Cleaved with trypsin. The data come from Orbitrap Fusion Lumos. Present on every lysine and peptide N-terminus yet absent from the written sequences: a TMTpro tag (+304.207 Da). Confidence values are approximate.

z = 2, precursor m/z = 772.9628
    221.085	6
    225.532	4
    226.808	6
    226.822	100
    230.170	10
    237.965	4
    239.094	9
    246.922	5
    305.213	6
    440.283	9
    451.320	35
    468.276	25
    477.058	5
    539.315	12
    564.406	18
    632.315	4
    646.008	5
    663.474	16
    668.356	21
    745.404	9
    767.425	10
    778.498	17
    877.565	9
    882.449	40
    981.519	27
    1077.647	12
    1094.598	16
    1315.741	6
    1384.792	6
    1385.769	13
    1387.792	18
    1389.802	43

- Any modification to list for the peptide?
  The answer is yes: deamidation on Q3.

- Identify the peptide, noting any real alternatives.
  #1 YAQ[Deamidated]VDVIK, near certain, 99%

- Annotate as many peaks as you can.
  tag ion at 305.213, a(1) at 440.283, y(1) at 451.320, b(1) at 468.276, b(2) at 539.315, y(2) at 564.406, y(3) at 663.474, b(3) at 668.356, b(4) at 767.425, y(4) at 778.498, y(5) at 877.565, b(5) at 882.449, b(6) at 981.519, y(7) at 1077.647, b(7) at 1094.598

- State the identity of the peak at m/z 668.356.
  At m/z 668.356 the ion is b(3), which denotes the first 3 residues (YAQ), charge 1+.

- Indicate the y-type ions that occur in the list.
  y1, y2, y3, y4, y5 and y7.

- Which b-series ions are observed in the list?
  b1, b2, b3, b4, b5, b6 and b7.